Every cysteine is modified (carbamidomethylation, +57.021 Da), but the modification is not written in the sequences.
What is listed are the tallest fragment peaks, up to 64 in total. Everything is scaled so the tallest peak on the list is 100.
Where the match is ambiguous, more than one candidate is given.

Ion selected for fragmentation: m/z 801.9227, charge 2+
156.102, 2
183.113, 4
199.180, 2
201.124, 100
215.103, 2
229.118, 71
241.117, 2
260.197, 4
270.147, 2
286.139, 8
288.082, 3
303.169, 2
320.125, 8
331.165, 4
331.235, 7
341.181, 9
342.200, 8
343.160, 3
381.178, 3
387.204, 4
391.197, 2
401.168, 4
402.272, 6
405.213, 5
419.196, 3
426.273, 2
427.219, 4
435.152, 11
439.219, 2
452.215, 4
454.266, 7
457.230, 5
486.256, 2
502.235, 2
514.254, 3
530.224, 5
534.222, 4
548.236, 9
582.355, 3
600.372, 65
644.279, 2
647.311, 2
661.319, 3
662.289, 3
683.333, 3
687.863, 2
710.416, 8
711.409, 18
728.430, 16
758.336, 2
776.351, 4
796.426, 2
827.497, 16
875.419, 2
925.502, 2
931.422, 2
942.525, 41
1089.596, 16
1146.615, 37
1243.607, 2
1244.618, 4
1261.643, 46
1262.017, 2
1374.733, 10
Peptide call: DILDGFDVQPTAAIK
ID confidence: almost certain, 99%
Mods: none | Precursor mass error: +0.5 ppm | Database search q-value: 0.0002 | Protein: Vitellogenin domain-containing protein (RvY_01091-1, A0A1D1UL60) | Order not shown by the fragments: D1-I2, P10-T11, I14-K15
Fragment matches: 201.124 = a2, 215.103 = internal DV, 229.118 = b2, 260.197 = y2, 270.147 = internal PTA, 286.139 = internal LDG, 320.125 = internal DGF, 331.235 = y3, 341.181 = internal PTAA, 342.200 = b3, 343.160 = internal DVQ, 402.272 = y4, 419.196 = internal GFDV, 435.152 = internal DGFD, 439.219 = b4-H2O, 454.266 = internal PTAAI, 457.230 = b4, 486.256 = a5, 514.254 = b5, 582.355 = y6-H2O, 600.372 = y6, 661.319 = b6, 687.863 = y13++, 710.416 = y7-H2O, 711.409 = y7-NH3, 728.430 = y7, 758.336 = b7-H2O, 776.351 = b7, 827.497 = y8, 875.419 = b8, 925.502 = y9-NH3, 942.525 = y9, 1089.596 = y10, 1146.615 = y11, 1244.618 = y12-NH3, 1261.643 = y12, 1374.733 = y13

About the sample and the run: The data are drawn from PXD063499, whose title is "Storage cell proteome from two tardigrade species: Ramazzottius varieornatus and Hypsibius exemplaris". Species in the dataset: Ramazzottius varieornatus and Hypsibius exemplaris. Sample details: material: storage cells; treatment: starved 48 h. The protease used was trypsin. Spectra from Orbitrap Exploris 480, fragmentation method HCD.